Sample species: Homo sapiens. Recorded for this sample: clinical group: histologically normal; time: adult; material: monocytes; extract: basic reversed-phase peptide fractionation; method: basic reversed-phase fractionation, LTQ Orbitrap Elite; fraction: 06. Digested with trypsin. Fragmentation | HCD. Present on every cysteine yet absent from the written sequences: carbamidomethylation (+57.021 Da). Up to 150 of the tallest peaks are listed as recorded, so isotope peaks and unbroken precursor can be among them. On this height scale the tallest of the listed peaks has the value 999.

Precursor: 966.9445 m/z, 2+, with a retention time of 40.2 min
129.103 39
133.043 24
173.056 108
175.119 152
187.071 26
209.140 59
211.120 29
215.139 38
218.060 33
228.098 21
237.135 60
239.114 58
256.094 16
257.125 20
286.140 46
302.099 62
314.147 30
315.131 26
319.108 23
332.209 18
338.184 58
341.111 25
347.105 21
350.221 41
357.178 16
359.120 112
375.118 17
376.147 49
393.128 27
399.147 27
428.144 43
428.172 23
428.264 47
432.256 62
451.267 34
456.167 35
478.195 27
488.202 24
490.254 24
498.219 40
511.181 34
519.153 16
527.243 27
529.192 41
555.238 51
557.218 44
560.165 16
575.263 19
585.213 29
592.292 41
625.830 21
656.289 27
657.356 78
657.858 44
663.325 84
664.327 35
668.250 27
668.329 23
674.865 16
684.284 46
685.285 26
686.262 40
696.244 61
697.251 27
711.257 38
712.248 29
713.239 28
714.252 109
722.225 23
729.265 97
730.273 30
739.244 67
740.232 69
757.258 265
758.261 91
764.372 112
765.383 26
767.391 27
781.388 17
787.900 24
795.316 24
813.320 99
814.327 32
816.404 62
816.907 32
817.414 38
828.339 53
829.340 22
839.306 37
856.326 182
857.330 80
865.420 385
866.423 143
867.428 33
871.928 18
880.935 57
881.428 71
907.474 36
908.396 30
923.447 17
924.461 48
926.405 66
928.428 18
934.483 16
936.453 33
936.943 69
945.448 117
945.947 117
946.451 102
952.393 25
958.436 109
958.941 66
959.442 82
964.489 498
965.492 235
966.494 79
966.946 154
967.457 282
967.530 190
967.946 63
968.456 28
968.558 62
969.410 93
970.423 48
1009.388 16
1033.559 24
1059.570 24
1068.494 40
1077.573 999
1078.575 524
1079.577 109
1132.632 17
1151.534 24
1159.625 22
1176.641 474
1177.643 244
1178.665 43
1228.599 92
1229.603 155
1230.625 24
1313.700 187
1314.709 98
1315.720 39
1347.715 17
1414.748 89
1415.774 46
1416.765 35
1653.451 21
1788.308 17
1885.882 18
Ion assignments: C(cam) immonium at 133.043 | b1 at 173.056 | y1 at 175.119 | int(EG) at 187.071 | int(HV-CO) at 209.140 | int(TH-CO) at 211.120 | int(GC) at 218.060 | int(HV) at 237.135 | int(TH) at 239.114 | b2 at 302.099 | int(GCT) at 319.108 | int(THV) at 338.184 | b3-H2O at 341.111 | int(EGC) at 347.105 | int(HVI) at 350.221 | b3 at 359.120 | int(CTH) at 399.147 | y4 at 432.256 | int(THVI) at 451.267 | int(GCTH) at 456.167 | b4 at 519.153 | y5-NH3 at 575.263 | y5 at 592.292 | y12^2 at 657.356 | y12^2 iso1 at 657.858 | y6 at 663.325 | y6 iso1 at 664.327 | a6 at 729.265 | a6 iso1 at 730.273 | b6-H2O at 739.244 | b6 at 757.258 | b6 iso1 at 758.261 | y7 at 764.372 | y14^2 at 787.900 | y15^2 at 816.404 | y15^2 iso1 at 816.907 | y15^2 iso2 at 817.414 | b7 at 856.326 | b7 iso1 at 857.330 | y8 at 865.420 | y8 iso1 at 866.423 | y8 iso2 at 867.428 | y16-H2O^2 at 871.928 | p-NH3^2 at 958.436 | p-NH3^2 iso1 at 958.941 | p-NH3^2 iso2 at 959.442 | y9 at 964.489 | y9 iso1 at 965.492 | y9 iso2 at 966.494 | p^2 at 966.946 | p^2 iso1 at 967.457 | b8 at 969.410 | y10-H2O at 1059.570 | y10 at 1077.573 | y10 iso1 at 1078.575 | y10 iso2 at 1079.577 | y11-NH3 at 1159.625 | y11 at 1176.641 | y11 iso1 at 1177.643 | y12 at 1313.700 | y12 iso1 at 1314.709 | y12 iso2 at 1315.720 | y13 at 1414.748
Putative peptide: [Carbamyl]-EEGCTHVIVTTACGSLR (99%)
Mods: carbamylation on the N-terminus
Formula: C77H129N25O29S2
Monoisotopic mass: 1931.8829 Da
Precursor mass error: -4.4 ppm
Explained intensity: 67%
Bonds covered: 14 of 16
Protein match: S-methyl-5'-thioadenosine phosphorylase (MTAP, Q13126)
Observed mass: 1931.874 Da